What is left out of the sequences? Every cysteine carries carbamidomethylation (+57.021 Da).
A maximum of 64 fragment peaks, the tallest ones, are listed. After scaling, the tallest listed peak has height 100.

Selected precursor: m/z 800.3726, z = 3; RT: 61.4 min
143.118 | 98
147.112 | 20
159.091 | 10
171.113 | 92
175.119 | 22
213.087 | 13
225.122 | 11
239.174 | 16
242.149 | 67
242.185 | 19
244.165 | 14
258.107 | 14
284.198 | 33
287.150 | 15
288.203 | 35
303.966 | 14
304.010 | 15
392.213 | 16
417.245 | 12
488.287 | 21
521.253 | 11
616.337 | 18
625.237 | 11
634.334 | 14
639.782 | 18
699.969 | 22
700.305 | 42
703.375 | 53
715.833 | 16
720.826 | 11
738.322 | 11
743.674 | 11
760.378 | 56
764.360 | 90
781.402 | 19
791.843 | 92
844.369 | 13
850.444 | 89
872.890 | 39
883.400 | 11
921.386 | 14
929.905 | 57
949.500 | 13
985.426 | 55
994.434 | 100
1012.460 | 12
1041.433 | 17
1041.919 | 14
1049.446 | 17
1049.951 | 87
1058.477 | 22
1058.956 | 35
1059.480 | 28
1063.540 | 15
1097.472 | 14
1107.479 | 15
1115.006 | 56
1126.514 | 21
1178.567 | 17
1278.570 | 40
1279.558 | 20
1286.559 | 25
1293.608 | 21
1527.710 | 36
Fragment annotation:
175.119: y1
288.203: y2
417.245: y3
488.287: y4
616.337: y5
703.375: y6
850.444: y7
949.500: y8
1063.540: y9
1178.567: y10
1293.608: y11
715.833: y12(2+)
1527.710: y13
764.360: y13(2+)
844.369: y14(2+)
872.890: y15(2+)
929.905: y16(2+)
994.434: y17(2+)
1058.477: y18(2+)
1115.006: y19(2+)
743.674: y19(3+)
171.113: b2
284.198: b3
921.386: y16-NH3(2+)
985.426: y17-H2O(2+)
1049.446: y18-H2O(2+)
1049.951: y18-NH3(2+)
883.400: b16-H2O(2+)
143.118: a2
242.149: internal LQ
258.107: internal QE
First choice: AVLQENGCPHDDNVFSQAELR, confident
Modifications: only the fixed ones
Elemental formula: C100H155N31O36S
Bond coverage: 19 of 20
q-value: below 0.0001
Observed mass: 2398.096 Da
Order taken from the database: A1-V2

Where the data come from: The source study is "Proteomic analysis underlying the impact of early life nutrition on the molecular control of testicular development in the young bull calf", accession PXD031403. Derived from Bos taurus. Conditions of this sample: material: testes parenchyma. Cleaved with trypsin. MS/MS on Q Exactive, fragmentation by HCD.